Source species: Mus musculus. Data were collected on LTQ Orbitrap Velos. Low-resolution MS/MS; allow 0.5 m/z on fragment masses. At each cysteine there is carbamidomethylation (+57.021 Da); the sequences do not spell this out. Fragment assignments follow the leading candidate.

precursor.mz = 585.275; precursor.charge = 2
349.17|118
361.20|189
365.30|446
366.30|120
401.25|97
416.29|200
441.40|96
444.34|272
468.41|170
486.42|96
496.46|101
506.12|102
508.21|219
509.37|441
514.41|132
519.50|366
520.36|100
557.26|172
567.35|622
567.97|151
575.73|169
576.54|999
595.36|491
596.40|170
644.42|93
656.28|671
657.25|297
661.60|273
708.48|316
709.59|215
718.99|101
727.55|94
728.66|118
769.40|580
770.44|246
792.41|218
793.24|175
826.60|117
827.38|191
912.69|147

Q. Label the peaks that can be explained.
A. y4 (656.28), y5 +L (769.40), b3 +EDR (401.25), b4 +L (514.41), y6-H3PO4 (827.38), prec-H2O 2+ (576.54), y4 13C (657.25), y5 13C (770.44)

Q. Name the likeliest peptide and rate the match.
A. EDRLS[Phospho]WKR (probable, 90%)

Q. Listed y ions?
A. y4 and y5.

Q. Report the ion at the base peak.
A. The ion prec-H2O 2+ gives the peak at m/z 576.54; it corresponds to the whole peptide after loss of water.

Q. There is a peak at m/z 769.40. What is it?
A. At m/z 769.40: y5, corresponding to the last 5 residues (LSWKR), charge 1+.